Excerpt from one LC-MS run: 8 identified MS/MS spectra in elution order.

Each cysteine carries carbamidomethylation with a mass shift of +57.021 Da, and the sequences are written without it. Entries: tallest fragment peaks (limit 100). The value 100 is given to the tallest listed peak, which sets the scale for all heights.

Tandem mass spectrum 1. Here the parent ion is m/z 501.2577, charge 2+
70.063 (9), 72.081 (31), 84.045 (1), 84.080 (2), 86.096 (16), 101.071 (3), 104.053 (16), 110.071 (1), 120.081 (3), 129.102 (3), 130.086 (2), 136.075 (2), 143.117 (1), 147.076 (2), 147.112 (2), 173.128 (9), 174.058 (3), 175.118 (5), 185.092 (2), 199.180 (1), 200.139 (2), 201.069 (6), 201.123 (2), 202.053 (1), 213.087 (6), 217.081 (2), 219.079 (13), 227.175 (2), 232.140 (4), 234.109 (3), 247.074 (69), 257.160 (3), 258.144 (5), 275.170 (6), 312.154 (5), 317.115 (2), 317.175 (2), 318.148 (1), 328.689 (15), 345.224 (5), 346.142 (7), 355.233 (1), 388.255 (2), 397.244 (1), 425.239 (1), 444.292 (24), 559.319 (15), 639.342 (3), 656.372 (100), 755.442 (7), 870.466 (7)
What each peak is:
  175.12 y1 +R
  232.14 y2 +G
  345.22 y3 +I
  444.29 y4 +V
  559.32 y5 +D
  656.37 y6 +P
  328.69 y6²⁺
  755.44 y7 +V
  870.47 y8 +D
  247.07 b2 +MD
  346.14 b3 +V
  639.34 y6-NH3
  219.08 a2
  318.15 a3
  185.09 int. PD-CO
  213.09 int. PD
  312.15 int. DVP
  425.24 int. PDVI
  72.08 immonium V
  86.10 immonium L/I
  104.05 immonium M
Best match: MDVPDVIGR (confidence 0.99)
Share of listed intensity explained: 81% | Backbone bonds with an ion: 8 of 8 | Source protein: Protein kinase domain-containing protein (SMACR_02506, A0A8S8ZEL1) | Protein positions: 355-363 | Neutral mass: 1000.501 Da | Stretches of unproven order: none

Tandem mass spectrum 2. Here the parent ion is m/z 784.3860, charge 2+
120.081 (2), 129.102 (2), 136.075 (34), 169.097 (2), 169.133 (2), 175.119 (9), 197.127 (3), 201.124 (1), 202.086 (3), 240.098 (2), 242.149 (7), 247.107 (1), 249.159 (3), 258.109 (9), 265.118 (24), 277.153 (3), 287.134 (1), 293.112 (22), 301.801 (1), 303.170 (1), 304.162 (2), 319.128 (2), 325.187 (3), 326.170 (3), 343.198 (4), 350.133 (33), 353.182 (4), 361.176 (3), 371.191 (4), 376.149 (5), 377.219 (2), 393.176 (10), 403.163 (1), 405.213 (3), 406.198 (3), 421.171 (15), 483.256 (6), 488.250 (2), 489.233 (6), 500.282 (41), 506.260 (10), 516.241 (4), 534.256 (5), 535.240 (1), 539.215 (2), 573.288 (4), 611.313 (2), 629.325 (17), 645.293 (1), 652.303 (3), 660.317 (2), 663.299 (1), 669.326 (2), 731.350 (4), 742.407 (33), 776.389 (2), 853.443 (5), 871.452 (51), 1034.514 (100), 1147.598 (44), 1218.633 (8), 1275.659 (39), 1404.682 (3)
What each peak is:
  175.12 y1 +R
  304.16 y2 +E
  500.28 y4 +PV
  629.33 y5 +E
  742.41 y6 +L
  871.45 y7 +E
  1034.51 y8 +Y
  1147.60 y9 +L
  1218.63 y10 +A
  1275.66 y11 +G
  293.11 b2 +YE
  350.13 b3 +G
  421.17 b4 +A
  534.26 b5 +L
  287.13 y2-NH3
  483.26 y4-NH3
  611.31 y5-H2O
  853.44 y7-H2O
  403.16 b4-H2O
  516.24 b5-H2O
  265.12 a2
  393.18 a4
  506.26 a5
  169.13 int. PV-CO
  197.13 int. PV
  240.10 int. EGA-H2O
  242.15 int. GAL
  249.16 int. LY-CO
  258.11 int. EGA
  277.15 int. LY
  326.17 int. EPV
  371.19 int. EGAL
  405.21 int. GALY
  406.20 int. LYE
  535.24 int. YELE
  136.08 immonium Y
Best match: YEGALYELEPVER (confidence 0.99)
Share of listed intensity explained: 89% | Backbone bonds with an ion: 10 of 12 | Source protein: CAP-Gly domain-containing protein (SMACR_07211, A0A8S8ZTB6) | Protein positions: 861-873 | Neutral mass: 1566.757 Da | Stretches of unproven order: Y1-E2, P10-V11

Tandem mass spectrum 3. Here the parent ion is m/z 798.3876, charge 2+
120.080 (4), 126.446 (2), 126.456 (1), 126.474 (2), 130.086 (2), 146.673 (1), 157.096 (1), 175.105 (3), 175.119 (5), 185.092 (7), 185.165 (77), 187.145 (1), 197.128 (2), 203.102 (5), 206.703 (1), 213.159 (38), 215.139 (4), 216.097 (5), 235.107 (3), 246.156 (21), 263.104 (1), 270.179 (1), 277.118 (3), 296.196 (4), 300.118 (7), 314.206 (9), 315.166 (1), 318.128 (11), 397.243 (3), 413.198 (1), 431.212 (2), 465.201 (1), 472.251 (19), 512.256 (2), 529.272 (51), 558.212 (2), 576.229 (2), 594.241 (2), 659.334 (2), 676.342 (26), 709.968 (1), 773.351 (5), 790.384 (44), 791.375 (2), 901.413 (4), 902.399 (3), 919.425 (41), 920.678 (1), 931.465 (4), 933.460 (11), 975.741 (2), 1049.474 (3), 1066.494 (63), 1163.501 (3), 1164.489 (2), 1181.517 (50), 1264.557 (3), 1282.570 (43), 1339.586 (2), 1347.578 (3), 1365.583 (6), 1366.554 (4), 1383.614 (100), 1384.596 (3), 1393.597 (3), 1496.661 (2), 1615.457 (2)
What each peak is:
  175.12 y1 +R
  246.16 y2 +A
  472.25 y4 +PE
  529.27 y5 +G
  676.34 y6 +F
  790.38 y7 +N
  919.43 y8 +E
  1066.49 y9 +F
  1181.52 y10 +D
  1282.57 y11 +T
  1383.61 y12 +T
  213.16 b2 +VI
  314.21 b3 +T
  773.35 y7-NH3
  901.41 y8-H2O
  902.40 y8-NH3
  1163.50 y10-H2O
  1164.49 y10-NH3
  1264.56 y11-H2O
  296.20 b3-H2O
  397.24 b4-H2O
  659.33 b6-H2O
  185.17 a2
  185.09 int. TT-H2O
  187.15 int. IT-CO
  197.13 int. IT-H2O
  203.10 int. TT
  215.14 int. IT
  235.11 int. DF-CO
  263.10 int. DF
  277.12 int. FE
  300.12 int. TTD-H2O
  318.13 int. TTD
  431.21 int. ITTD
  465.20 int. TTDF
  120.08 immonium F
Best match: VITTDFENFGPEAR (confidence 0.99)
Share of listed intensity explained: 89% | Backbone bonds with an ion: 11 of 13 | Source protein: Methyltransferase type 12 domain-containing protein (SMACR_03055, A0A8S8ZSQ6) | Protein positions: 208-221 | Neutral mass: 1594.761 Da | Stretches of unproven order: V1-I2, P11-E12

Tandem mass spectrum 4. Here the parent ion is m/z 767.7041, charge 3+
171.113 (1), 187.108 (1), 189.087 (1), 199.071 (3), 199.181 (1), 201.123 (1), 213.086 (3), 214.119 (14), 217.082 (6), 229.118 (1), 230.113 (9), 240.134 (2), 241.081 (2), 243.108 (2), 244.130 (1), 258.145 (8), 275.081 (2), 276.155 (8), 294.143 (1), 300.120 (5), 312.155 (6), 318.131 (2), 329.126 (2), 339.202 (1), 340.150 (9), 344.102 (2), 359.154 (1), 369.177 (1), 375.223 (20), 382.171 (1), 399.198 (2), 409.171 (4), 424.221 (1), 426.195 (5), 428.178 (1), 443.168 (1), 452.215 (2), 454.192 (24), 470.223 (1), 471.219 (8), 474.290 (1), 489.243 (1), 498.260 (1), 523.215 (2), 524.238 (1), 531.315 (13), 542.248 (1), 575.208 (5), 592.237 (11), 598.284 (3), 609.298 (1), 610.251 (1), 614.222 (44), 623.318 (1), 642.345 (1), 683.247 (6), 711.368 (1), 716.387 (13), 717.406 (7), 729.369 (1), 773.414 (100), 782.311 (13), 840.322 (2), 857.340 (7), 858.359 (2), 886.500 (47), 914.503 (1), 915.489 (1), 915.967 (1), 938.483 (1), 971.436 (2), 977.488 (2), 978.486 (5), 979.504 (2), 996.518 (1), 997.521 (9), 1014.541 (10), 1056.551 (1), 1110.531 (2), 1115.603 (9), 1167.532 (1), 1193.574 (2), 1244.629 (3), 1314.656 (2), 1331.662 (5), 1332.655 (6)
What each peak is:
  276.16 y2 +EK
  375.22 y3 +V
  474.29 y4 +V
  531.32 y5 +G
  716.39 y7 +GQ
  773.41 y8 +G
  886.50 y9 +L
  1014.54 y10 +Q
  1115.60 y11 +T
  1244.63 y12 +E
  1331.66 y13 +S
  241.08 b2 +[Gln->pyro-Glu]-QE
  340.15 b3 +V
  454.19 b4 +N
  614.22 b5 +C
  857.34 b8 +SVG
  258.15 y2-H2O
  642.35 y6-NH3
  997.52 y10-NH3
  1314.66 y13-NH3
  683.25 b6-H2O
  782.31 b7-H2O
  840.32 b8-NH3
  213.09 a2
  312.16 a3
  426.20 a4
  171.11 int. GL
  187.11 int. SV
  189.09 int. SE-CO
  199.07 int. SE-H2O
  201.12 int. LS
  214.12 int. VN
  217.08 int. SE
  229.12 int. EV
  230.11 int. TQ
  243.11 int. GGQ
  244.13 int. SVG
  275.08 int. NC
  300.12 int. SET-H2O
  318.13 int. SET
  359.15 int. ETQ
  1332.66 y13 M+1
Best match: [Gln->pyro-Glu]-QEVNCSVGLSETQLGGQGVVEK (confidence 0.99)
Share of listed intensity explained: 82% | Backbone bonds with an ion: 16 of 21 | Source protein: Amine oxidase (SMACR_08598, A0A8S8ZVK4) | Protein positions: 713-734 | Neutral mass: 2300.090 Da | Stretches of unproven order: Q1-E2, S6-G8, G16-Q17, E21-K22

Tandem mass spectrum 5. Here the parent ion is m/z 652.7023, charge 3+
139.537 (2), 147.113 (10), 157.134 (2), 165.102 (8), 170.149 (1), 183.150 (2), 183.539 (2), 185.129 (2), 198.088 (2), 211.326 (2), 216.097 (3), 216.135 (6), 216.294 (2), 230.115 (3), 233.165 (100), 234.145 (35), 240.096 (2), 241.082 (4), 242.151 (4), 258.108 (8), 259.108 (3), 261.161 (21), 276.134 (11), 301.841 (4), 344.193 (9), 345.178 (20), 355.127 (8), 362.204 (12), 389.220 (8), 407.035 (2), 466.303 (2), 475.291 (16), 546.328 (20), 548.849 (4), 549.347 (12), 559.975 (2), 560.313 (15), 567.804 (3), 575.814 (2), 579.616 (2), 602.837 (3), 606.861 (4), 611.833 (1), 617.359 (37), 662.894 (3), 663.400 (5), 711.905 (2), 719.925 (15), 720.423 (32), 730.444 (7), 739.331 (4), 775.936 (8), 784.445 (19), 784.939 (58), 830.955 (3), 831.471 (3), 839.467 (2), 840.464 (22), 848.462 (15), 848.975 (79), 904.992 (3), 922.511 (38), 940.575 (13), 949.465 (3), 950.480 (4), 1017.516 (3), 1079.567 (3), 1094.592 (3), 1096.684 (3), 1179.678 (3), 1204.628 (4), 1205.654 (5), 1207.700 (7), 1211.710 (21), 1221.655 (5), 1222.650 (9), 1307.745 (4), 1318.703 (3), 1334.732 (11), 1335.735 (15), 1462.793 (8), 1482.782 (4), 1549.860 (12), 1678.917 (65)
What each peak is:
  147.11 y1 +K
  234.15 y2 +S
  362.20 y3 +Q
  475.29 y4 +L
  546.33 y5 +A
  617.36 y6 +A
  730.44 y7 +I
  940.58 y9 +PL
  1096.68 y10 +R
  548.85 y10²⁺
  1211.71 y11 +D
  662.89 y12²⁺ +L
  719.93 y13²⁺ +N
  784.45 y14²⁺ +E
  848.46 y15²⁺ +Q
  261.16 b2 +LF
  389.22 b3 +Q
  216.14 y2-H2O
  344.19 y3-H2O
  345.18 y3-NH3
  1307.75 y12-NH3
  1549.86 y14-H2O
  775.94 y14-NH3²⁺
  1678.92 y15-NH3
  839.47 y15-H2O²⁺
  233.17 a2
  157.13 int. IA-CO
  185.13 int. IA
  198.09 int. QS-H2O
  216.10 int. QS
  230.12 int. QE-CO
  240.10 int. QE-H2O
  242.15 int. LQ
  258.11 int. QE
  276.13 int. FQ
  466.30 int. PLIAA
Best match: LFQENLDRPLIAALQSK (confidence 0.99)
Share of listed intensity explained: 55% | Backbone bonds with an ion: 14 of 16 | Source protein: Ankyrin repeat protein (SMACR_04900, A0A8S8ZRJ0) | Protein positions: 870-886 | Neutral mass: 1955.085 Da | Stretches of unproven order: L1-F2, P9-L10

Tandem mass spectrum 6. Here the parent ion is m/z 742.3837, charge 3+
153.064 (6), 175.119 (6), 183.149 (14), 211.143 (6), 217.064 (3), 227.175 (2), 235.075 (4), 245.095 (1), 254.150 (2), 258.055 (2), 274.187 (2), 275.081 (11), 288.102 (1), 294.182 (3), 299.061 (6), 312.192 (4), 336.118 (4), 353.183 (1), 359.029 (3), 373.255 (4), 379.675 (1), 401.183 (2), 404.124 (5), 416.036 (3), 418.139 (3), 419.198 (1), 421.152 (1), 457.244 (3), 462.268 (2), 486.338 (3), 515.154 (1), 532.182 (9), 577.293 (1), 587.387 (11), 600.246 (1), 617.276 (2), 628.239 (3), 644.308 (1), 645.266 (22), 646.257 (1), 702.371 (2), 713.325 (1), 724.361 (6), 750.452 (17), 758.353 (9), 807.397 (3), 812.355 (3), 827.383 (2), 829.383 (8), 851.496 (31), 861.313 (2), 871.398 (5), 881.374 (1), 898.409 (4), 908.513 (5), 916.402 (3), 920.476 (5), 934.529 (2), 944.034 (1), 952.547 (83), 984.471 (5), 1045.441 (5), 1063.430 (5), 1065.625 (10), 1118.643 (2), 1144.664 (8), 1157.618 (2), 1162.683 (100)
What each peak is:
  175.12 y1 +R
  274.19 y2 +V
  373.26 y3 +V
  486.34 y4 +L
  587.39 y5 +T
  750.45 y6 +Y
  851.50 y7 +T
  952.55 y8 +T
  1065.63 y9 +L
  1162.68 y10 +P
  275.08 b2 +NC
  404.12 b3 +E
  532.18 b4 +Q
  645.27 b5 +L
  758.35 b6 +L
  829.38 b7 +A
  934.53 y8-H2O
  1144.66 y10-H2O
  258.06 b2-NH3
  515.15 b4-NH3
  628.24 b5-NH3
  812.36 b7-NH3
  898.41 b8-H2O
  1045.44 b9-H2O
  617.28 a5
  183.15 int. PL-CO
  211.14 int. PL
  217.06 int. SM[Oxidation]-H2O
  227.18 int. LL
  235.08 int. SM[Oxidation]
  245.10 int. M[Oxidation]P
  294.18 int. PLT-H2O
  312.19 int. PLT
  418.14 int. CEQ
  419.20 int. LASM[Oxidation]
Best match: NCEQLLASM[Oxidation]PLTTYTLVVR (confidence 0.99)
Share of listed intensity explained: 82% | Backbone bonds with an ion: 16 of 18 | Source protein: Carbohydrate kinase PfkB domain-containing protein (SMACR_01846, A0A8S9A6G0) | Protein positions: 271-289 | Neutral mass: 2224.129 Da | Stretches of unproven order: N1-C2, S8-M9

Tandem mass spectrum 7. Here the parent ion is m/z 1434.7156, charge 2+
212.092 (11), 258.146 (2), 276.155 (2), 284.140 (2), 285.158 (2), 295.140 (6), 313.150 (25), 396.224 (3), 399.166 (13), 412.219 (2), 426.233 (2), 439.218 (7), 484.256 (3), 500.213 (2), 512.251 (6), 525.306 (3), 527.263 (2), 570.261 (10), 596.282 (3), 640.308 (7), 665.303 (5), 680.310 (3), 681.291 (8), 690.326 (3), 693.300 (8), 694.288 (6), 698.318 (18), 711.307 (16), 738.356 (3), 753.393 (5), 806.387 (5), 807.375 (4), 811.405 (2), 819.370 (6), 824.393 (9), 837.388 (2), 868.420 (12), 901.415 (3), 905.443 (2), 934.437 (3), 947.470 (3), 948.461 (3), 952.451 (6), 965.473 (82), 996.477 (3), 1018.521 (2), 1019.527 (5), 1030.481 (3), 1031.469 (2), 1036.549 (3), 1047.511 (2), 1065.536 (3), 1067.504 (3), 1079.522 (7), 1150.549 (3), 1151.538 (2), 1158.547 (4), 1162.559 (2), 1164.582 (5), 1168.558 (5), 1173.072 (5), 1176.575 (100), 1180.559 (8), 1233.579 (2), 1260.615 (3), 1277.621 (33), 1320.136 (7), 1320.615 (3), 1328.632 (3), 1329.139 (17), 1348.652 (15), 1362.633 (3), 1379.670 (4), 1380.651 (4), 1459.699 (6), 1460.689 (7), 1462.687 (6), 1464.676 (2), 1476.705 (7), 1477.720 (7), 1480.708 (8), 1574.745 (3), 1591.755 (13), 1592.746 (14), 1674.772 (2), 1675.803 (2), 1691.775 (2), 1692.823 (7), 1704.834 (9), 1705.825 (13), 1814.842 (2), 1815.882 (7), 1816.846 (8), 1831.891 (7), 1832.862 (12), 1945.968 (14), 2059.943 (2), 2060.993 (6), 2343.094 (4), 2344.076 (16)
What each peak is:
  276.16 y2 +EK
  439.22 y3 +Y
  570.26 y4 +M
  698.32 y5 +Q
  811.41 y6 +I
  868.42 y7 +G
  965.47 y8 +P
  1079.52 y9 +N
  1176.58 y10 +P
  1277.62 y11 +T
  1348.65 y12 +A
  1476.71 y13 +Q
  1591.76 y14 +D
  1704.83 y15 +L
  1832.86 y16 +Q
  1945.97 y17 +I
  2060.99 y18 +D
  1328.63 y23²⁺
  525.31 b5
  1036.55 b9
  1164.58 b10 +Q
  258.15 y2-H2O
  680.31 y5-H2O
  681.29 y5-NH3
  947.47 y8-H2O
  948.46 y8-NH3
  1158.55 y10-H2O
  1260.62 y11-NH3
  1459.70 y13-NH3
  1574.75 y14-NH3
  1814.84 y16-H2O
  1815.88 y16-NH3
  1320.14 y23-NH3²⁺
  905.44 b8-H2O
  1018.52 b9-H2O
  1019.53 b9-NH3
  1675.80 b15-NH3
  284.14 int. PW
  295.14 int. PNT-H2O
  313.15 int. PNT
  396.22 int. PGIQ
  399.17 int. PWD
  426.23 int. LPNT
  500.21 int. TPWD
  512.25 int. PWDI
  527.26 int. PGIQM
  596.28 int. PNTPW
  640.31 int. PWDIQ
  690.33 int. PGIQMY
  711.31 int. PNTPWD
  753.39 int. PWDIQL
  1477.72 y13 M+1
  1592.75 y14 M+1
  1705.83 y15 M+1
Best match: VLPNTPWDIQLDQATPNPGIQMYEK (confidence 0.99)
Share of listed intensity explained: 71% | Backbone bonds with an ion: 19 of 24 | Source protein: glucokinase (SMACR_01265, A0A8S8ZXR2) | Protein positions: 479-503 | Neutral mass: 2867.417 Da | Stretches of unproven order: V1-L2, P3-T5, P6-W7, E24-K25

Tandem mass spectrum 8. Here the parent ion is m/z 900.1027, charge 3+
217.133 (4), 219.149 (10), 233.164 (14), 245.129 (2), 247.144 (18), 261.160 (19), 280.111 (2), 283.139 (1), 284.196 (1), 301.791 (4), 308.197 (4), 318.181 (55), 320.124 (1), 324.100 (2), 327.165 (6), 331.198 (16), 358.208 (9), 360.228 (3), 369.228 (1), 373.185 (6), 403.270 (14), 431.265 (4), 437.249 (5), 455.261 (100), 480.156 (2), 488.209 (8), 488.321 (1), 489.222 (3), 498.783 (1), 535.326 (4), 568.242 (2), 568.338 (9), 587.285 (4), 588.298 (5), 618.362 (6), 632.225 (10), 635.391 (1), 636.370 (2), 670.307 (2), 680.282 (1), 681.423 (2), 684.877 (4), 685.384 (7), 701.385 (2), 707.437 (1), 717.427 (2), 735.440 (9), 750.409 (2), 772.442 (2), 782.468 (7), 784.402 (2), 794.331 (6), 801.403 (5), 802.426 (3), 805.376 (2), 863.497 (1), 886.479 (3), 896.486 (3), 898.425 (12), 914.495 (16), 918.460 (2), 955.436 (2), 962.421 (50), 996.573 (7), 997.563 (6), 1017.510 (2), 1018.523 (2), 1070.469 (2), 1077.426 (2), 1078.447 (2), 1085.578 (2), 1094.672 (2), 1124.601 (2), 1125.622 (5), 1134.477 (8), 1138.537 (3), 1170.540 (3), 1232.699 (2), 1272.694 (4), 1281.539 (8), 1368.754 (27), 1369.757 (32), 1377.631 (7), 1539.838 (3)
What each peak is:
  331.20 y3 +PSK
  680.28 y6 +M[Oxidation]SD
  794.33 y7 +N
  962.42 y9 +PA
  1134.48 y11 +GD
  1281.54 y12 +F
  247.14 b2 +VF
  360.23 b3 +L
  1094.67 b11
  898.43 y9-CH4SO
  1070.47 y11-CH4SO
  219.15 a2
Best match: VFLPPIGGLTVYCFGDPANM[Oxidation]SDPSK (confidence 0.90)
Share of listed intensity explained: 21% | Backbone bonds with an ion: 9 of 24 | Source protein: GTP cyclohydrolase II (SMACR_07018, A0A8S8ZCW7) | Protein positions: 303-327 | Neutral mass: 2697.286 Da | Stretches of unproven order: V1-F2, P4-V11, Y12-C13, G15-D16, P17-A18, M20-D22, P23-K25

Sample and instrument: The material is from Sordaria macrospora. Experimental condition: strain: R19027 (wild type); genotype: wild type; genome: PRJNA391581; material: mycelium; time: 7 days; medium: BMM liquid medium; method: trypsin digestion, pH 8. The digest was prepared with trypsin.